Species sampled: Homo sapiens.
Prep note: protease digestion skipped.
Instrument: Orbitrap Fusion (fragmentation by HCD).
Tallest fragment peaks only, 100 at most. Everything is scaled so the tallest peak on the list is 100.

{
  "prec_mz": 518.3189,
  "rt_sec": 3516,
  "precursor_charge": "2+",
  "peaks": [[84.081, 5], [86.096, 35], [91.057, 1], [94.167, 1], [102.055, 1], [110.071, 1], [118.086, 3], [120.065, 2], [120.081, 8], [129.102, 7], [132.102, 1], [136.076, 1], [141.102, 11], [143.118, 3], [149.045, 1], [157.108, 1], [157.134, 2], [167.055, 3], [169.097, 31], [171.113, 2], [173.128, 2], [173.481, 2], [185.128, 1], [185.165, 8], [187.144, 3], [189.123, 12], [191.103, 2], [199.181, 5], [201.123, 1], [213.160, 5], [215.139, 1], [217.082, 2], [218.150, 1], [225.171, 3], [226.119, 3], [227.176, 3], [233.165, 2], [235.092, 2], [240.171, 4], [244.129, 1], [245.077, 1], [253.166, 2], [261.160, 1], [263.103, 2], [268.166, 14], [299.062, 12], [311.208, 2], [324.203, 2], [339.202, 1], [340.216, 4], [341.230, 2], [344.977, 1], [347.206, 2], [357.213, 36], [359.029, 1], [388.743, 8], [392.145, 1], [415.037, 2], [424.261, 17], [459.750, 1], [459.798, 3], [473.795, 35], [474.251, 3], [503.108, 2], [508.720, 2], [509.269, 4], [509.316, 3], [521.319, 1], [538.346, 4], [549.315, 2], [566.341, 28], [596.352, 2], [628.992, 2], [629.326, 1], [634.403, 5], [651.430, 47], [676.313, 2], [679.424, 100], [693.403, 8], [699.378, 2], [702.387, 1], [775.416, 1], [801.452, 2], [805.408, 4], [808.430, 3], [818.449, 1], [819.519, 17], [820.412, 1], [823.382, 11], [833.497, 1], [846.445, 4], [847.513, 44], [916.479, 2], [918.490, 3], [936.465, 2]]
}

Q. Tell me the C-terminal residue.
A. Alanine, written A.

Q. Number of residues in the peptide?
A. Number of residues: 11.

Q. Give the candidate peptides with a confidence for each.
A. RLAPAGIPAVA 99%

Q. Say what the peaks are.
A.
86.096 imm(L/I)
141.102 int AP-CO
157.134 int LA-CO
169.097 int AP
171.113 y2-H2O
185.128 int LA
189.123 y2
226.119 int PAG
253.166 b2-NH3
268.166 int GIP
324.203 b3-NH3
339.202 y4-H2O
340.216 b7++
341.230 b3
357.213 y4
388.743 b8++
424.261 b9++
473.795 b10++
509.316 b5
538.346 a6
549.315 b6-NH3
566.341 b6
651.430 a7
679.424 b7
819.519 a9
847.513 b9

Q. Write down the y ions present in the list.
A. y2 and y4.

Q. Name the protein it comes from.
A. Kunitz-type protease inhibitor 1 (SPINT1, O43278), residues 11 to 21.